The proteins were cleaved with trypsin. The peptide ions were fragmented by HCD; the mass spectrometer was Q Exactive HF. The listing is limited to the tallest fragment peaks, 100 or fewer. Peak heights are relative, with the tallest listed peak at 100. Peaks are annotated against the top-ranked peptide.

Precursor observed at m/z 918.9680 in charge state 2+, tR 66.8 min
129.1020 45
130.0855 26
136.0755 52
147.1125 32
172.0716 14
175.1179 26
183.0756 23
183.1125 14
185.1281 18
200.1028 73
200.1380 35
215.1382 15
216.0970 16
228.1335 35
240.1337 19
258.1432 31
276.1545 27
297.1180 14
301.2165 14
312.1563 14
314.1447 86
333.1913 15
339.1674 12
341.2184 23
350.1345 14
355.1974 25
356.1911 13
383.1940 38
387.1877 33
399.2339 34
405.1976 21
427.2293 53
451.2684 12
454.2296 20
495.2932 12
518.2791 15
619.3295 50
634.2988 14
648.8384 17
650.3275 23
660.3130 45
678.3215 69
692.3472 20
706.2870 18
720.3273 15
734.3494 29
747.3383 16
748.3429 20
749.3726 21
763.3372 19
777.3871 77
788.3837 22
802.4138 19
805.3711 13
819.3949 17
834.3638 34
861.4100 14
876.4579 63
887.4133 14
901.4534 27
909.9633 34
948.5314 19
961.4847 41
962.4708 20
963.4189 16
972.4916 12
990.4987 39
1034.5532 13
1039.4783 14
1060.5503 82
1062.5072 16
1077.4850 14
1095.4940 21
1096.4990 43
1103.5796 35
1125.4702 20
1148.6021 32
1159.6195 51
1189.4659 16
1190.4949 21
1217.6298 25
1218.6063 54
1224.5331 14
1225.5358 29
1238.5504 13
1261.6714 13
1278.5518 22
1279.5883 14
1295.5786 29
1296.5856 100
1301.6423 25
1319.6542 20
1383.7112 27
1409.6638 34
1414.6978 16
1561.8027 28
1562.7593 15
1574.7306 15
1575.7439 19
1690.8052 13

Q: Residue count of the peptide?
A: Residue count: 17.

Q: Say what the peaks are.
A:
mz,ion
129.10,y1-H2O
130.09,y1-NH3
147.11,y1
258.14,y2-H2O
276.15,y2
355.20,a4
383.19,b4
387.19,y3-H2O
405.20,y3
454.23,b5
518.28,y4
619.33,y5
648.84,y11^2
650.33,a7
660.31,b7-H2O
678.32,b7
734.35,y6
777.39,b8
876.46,b9
909.96,parent-H2O^2
961.48,y8
972.49,b10-H2O
990.50,b10
1060.55,y9
1103.58,b11
1159.62,y10
1218.61,b12
1301.64,b13-H2O
1319.65,b13
1383.71,y12
1561.80,b15
1690.81,b16

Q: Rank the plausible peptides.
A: [-17.0265]-QGTLASHVVNIDTLEEK
Reliability: 0.98

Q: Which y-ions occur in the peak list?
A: y1, y2, y3, y4, y5, y6, y8, y9, y10, y11 and y12.

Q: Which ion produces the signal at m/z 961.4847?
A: m/z 961.4847 corresponds to y8, i.e. the last 8 residues (NIDTLEEK), charge 1+.